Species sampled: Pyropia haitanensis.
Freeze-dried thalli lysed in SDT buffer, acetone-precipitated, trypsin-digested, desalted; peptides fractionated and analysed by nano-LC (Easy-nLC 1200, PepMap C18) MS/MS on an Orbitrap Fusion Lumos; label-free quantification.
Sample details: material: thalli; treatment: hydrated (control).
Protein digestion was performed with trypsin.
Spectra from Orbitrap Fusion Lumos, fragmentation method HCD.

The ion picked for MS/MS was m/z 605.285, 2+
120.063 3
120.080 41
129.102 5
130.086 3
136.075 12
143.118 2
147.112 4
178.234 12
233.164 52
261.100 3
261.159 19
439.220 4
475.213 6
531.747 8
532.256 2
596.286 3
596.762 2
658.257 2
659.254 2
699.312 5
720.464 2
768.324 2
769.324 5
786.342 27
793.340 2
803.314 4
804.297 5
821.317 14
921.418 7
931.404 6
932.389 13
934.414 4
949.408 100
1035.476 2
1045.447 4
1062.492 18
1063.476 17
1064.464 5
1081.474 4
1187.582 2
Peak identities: y1 = 147.11, y6 = 699.31, y7 = 786.34, y8^2 = 475.21, y9 = 1062.49, y9^2 = 531.75, b2 = 261.16, b8 = 949.41, y1-H2O = 129.10, y1-NH3 = 130.09, y7-H2O = 768.32, y7-NH3 = 769.32, y8-NH3 = 932.39, b8-H2O = 931.40, b9-H2O = 1045.45, a2 = 233.16, a8 = 921.42, parent-NH3^2 = 596.76, Imm-F = 120.08, Imm-Y = 136.08
Best hit: FLYSMEGVNK with a sodium ion in place of a proton (+21.982 Da); the site is not settled
Conf.: 90%